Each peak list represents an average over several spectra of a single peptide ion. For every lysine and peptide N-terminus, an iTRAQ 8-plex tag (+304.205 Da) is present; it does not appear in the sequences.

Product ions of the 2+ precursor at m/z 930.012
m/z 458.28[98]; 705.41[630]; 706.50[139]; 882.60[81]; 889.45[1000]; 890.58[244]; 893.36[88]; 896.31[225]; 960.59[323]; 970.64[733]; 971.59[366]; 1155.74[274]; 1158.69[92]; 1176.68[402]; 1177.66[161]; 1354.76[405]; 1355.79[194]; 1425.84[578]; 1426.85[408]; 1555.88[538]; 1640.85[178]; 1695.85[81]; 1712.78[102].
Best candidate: EAAELAAESPQGILR
Confidence: almost certain
Alternatives: none
Molecular formula: C73[13C]7H135N22[15N]O27; Intensity explained: 80%; Backbone bonds with an ion: 7 of 14
Matched peaks:
m/z 889.45: b6
m/z 970.64: y9
m/z 705.41: b4
m/z 1425.84: y14
m/z 1426.85: y14 M+1
m/z 1354.76: y13
m/z 1176.68: b9
m/z 971.59: y9 M+1
m/z 960.59: b7
m/z 890.58: b6 M+1
m/z 1355.79: y13 M+1
m/z 1177.66: b9 M+1
m/z 706.50: b4 M+1
m/z 458.28: y4
m/z 1158.69: b9-H2O
m/z 882.60: y8-NH3

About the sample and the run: The sample was taken from Arabidopsis thaliana. Fragmentation | CID. Fragment m/z values are accurate only to about 0.5.